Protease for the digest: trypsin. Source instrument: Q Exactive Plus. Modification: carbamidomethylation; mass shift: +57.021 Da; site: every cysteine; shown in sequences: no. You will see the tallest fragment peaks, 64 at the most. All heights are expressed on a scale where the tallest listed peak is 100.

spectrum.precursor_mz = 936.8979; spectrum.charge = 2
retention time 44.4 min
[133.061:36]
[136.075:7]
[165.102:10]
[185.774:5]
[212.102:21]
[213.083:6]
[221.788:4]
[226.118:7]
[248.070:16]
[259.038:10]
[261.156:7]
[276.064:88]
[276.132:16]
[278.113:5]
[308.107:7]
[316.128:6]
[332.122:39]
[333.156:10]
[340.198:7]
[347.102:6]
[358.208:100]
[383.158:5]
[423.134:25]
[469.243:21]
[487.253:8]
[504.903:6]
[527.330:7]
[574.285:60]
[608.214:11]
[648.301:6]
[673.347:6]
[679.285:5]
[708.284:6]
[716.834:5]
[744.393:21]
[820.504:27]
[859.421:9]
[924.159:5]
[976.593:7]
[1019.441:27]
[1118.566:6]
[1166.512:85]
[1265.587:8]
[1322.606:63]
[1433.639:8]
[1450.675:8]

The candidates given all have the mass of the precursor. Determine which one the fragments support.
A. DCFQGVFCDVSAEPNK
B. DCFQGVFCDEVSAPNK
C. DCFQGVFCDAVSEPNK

C, i.e. DCFQGVFCDAVSEPNK. b and y ions matched: 13 for A, 12 for B and 15 for C.

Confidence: 99%
Annotation:
m/z 358.208: y3
m/z 276.064: b2
m/z 1166.512: y10
m/z 1322.606: y12
m/z 574.285: y5
m/z 1019.441: y9
m/z 423.134: b3
m/z 469.243: y4-H2O
m/z 744.393: y7
m/z 212.102: int. PN
m/z 248.070: a2
m/z 276.132: int. FQ
m/z 608.214: b5
m/z 333.156: int. FQG
m/z 859.421: y8
m/z 487.253: y4
m/z 1433.639: y13-NH3
m/z 1450.675: y13
m/z 1265.587: y11
m/z 308.107: int. CF
m/z 261.156: y2
m/z 340.198: y3-H2O
m/z 347.102: int. CDA
m/z 673.347: y6
m/z 716.834: y13-H2O++